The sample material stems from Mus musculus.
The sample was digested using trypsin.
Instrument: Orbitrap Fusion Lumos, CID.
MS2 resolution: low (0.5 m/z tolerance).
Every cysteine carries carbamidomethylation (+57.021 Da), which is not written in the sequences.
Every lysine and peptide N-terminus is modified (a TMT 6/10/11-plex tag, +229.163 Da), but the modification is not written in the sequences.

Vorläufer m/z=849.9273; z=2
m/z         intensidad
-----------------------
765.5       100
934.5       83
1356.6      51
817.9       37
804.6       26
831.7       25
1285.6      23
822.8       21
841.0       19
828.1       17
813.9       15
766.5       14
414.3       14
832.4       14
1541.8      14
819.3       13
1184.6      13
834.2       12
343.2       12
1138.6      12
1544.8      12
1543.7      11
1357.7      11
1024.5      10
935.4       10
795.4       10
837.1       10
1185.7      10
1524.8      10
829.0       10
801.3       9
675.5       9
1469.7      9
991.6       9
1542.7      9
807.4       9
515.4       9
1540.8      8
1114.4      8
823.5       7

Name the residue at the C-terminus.
Arginine, written R.

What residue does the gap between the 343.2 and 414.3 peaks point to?
gap=71.1; residue=alanine (A); residue mass=71.0

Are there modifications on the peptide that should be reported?
No modification to report.

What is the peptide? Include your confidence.
IATCSGDGFCIIR
Reliability: very high
Alternatives: none found

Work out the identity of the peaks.
| m/z | ion |
|---|---|
| 343.2 | b1 |
| 414.3 | b2 |
| 515.4 | b3 |
| 675.5 | b4 |
| 765.5 | y6 |
| 766.5 | y6 iso1 |
| 841.0 | prec-H2O²⁺ |
| 934.5 | b7 |
| 935.4 | b7 iso1 |
| 991.6 | b8 |
| 1024.5 | y9 |
| 1138.6 | b9 |
| 1184.6 | y10 |
| 1185.7 | y10 iso1 |
| 1285.6 | y11 |
| 1356.6 | y12 |
| 1357.7 | y12 iso1 |
| 1524.8 | b12 |

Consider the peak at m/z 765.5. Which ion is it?
You are looking at y6 at m/z 765.5, which corresponds to the last 6 residues (GFCIIR), charge 1+.

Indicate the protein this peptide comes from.
WD repeat domain 17 (Wdr17, E9Q271), residues 496 to 508.

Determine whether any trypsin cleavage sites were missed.
No missed cleavages.

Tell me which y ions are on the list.
y6, y9, y10, y11 and y12.